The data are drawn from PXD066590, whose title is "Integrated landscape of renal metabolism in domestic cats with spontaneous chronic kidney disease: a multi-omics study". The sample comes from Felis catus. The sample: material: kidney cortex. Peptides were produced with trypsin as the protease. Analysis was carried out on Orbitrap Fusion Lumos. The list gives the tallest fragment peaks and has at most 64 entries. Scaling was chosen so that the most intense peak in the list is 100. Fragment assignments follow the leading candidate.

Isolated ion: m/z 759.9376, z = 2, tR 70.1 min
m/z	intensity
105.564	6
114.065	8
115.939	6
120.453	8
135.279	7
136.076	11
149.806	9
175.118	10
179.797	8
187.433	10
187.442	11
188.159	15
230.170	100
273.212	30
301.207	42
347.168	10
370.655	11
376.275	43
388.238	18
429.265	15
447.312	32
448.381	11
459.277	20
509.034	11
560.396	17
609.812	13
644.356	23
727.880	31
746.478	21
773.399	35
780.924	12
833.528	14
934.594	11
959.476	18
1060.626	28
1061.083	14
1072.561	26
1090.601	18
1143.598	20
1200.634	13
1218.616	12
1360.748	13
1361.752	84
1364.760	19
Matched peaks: 376.275 (y1); 447.312 (y2); 560.396 (y3); 746.478 (y4); 1090.601 (y7); 301.207 (b1); 429.265 (b2); 644.356 (b4); 773.399 (b5); 959.476 (b6); 1072.561 (b7); 1143.598 (b8); 273.212 (a1); 230.170 (tag ion)
Proposed peptide: (+229.16)-AQSQEWLAK(+229.16) 99%
PTMs: a TMT 6/10/11-plex tag on the N-terminus and a TMT 6/10/11-plex tag on K9 | Monoisotopic mass: 1517.8608 Da | Matched intensity: 49% | Bond coverage: 7 of 8 | Observed mass: 1517.861 Da | Stretches of unproven order: S3-Q4